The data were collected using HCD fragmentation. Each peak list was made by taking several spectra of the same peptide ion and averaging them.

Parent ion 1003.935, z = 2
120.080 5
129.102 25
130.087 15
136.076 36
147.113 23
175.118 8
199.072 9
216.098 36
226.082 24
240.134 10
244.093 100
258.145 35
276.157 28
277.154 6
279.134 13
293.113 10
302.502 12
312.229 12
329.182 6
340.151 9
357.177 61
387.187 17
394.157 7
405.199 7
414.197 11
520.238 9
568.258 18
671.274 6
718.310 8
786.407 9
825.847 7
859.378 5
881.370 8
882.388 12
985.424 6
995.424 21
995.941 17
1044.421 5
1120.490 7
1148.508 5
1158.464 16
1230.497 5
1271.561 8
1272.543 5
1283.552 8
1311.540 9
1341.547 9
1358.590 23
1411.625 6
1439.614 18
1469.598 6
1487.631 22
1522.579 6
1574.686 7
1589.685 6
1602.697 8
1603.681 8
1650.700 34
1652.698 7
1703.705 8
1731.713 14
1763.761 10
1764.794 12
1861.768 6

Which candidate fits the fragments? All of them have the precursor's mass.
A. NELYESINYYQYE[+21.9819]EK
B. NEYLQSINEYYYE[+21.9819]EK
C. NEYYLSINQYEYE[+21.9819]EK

The answer is NELYESINYYQYE[+21.9819]EK, option A.

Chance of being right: 99%
Annotation:
y1-H2O 129.102
y1-NH3 130.087
Imm-Y 136.076
y1 147.113
a2 216.098
b2-H2O 226.082
b2 244.093
y2-H2O 258.145
y2 276.157
internal-LY 277.154
internal-YE 293.113
a3 329.182
b3-NH3 340.151
b3 357.177
b4 520.238
y10-NH3(2+) 671.274
y5 718.310
y12(2+) 825.847
y6 881.370
y13(2+) 882.388
precursor-NH3(2+) 995.424
precursor-NH3(2+) M+1 995.941
y7 1044.421
y8 1158.464
y9 1271.561
b10-NH3 1272.543
y10-NH3 1341.547
y10 1358.590
y11-H2O 1469.598
y11 1487.631
y12 1650.700
a13 1703.705
b13 1731.713
y13 1763.761